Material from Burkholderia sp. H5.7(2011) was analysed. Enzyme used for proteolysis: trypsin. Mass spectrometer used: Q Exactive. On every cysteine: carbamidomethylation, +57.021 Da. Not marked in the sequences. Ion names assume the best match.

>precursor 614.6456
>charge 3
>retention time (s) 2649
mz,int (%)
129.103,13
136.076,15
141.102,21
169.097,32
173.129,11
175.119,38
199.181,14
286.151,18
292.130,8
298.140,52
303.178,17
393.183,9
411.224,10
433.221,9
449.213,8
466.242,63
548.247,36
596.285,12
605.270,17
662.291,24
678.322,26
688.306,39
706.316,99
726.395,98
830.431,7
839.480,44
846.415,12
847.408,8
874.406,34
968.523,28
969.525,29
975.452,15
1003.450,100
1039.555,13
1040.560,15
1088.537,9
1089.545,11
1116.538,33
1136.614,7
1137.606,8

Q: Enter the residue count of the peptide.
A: 15 amino acid residues.

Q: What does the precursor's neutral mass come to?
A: First m/z − 1.00728, then × 3: 1840.915 Da.

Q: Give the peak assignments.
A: y1+ +R 175.119; y2+ +Q 303.178; y3+ +Y 466.242; y5+ +IF 726.395; y6+ +L 839.480; y7+ +E 968.523; y8+ +A 1039.555; y9+ +P 1136.614; b3+ +RFE 433.221; b4+ +D 548.247; b5+ +G 605.270; b6+ +T 706.316; b8+ +PA 874.406; b9+ +E 1003.450; b10+ +L 1116.538; y2-NH3+ 286.151; y3-NH3+ 449.213; y4-NH3+ 596.285; b6-H2O+ 688.306; b7-H2O++ 393.183; a6+ 678.322; a8+ 846.415; a9+ 975.452; a10+ 1088.537; PA-CO internal 141.102; PA internal 169.097; YQ internal 292.130; PAE internal 298.140; PAEL internal 411.224; Imm-Y 136.076; y7+ isotope 969.525; y8+ isotope 1040.560; a10+ isotope 1089.545

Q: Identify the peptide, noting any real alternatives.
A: RFEDGTPAELIFYQR
Confidence in the match: very strong

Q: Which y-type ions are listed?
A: y1, y2, y3, y5, y6, y7, y8 and y9.

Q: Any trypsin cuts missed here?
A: 1 left uncut: after R1.